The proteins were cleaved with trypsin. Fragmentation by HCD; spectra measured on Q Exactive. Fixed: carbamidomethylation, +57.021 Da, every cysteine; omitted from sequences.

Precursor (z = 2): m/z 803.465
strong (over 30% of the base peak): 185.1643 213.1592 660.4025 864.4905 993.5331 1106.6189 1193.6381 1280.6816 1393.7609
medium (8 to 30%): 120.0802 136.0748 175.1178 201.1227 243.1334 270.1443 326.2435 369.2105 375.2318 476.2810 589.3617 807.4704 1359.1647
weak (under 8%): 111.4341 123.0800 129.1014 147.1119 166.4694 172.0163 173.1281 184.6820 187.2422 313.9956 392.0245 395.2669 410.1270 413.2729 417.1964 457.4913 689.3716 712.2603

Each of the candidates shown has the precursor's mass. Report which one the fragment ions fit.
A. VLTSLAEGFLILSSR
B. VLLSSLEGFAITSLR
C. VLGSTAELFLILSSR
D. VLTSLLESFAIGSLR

B

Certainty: 0.99
Ion assignments:
| m/z | ion |
|---|---|
| 120.0802 | immonium F |
| 173.1281 | internal-LS-CO |
| 175.1178 | y_1 |
| 185.1643 | a_2 |
| 201.1227 | internal-LS |
| 213.1592 | b_2 |
| 243.1334 | internal-LE |
| 326.2435 | b_3 |
| 375.2318 | y_3 |
| 395.2669 | b_4-H2O |
| 413.2729 | b_4 |
| 417.1964 | internal-SSLE |
| 476.2810 | y_4 |
| 589.3617 | y_5 |
| 660.4025 | y_6 |
| 807.4704 | y_7 |
| 864.4905 | y_8 |
| 993.5331 | y_9 |
| 1106.6189 | y_10 |
| 1193.6381 | y_11 |
| 1280.6816 | y_12 |
| 1393.7609 | y_13 |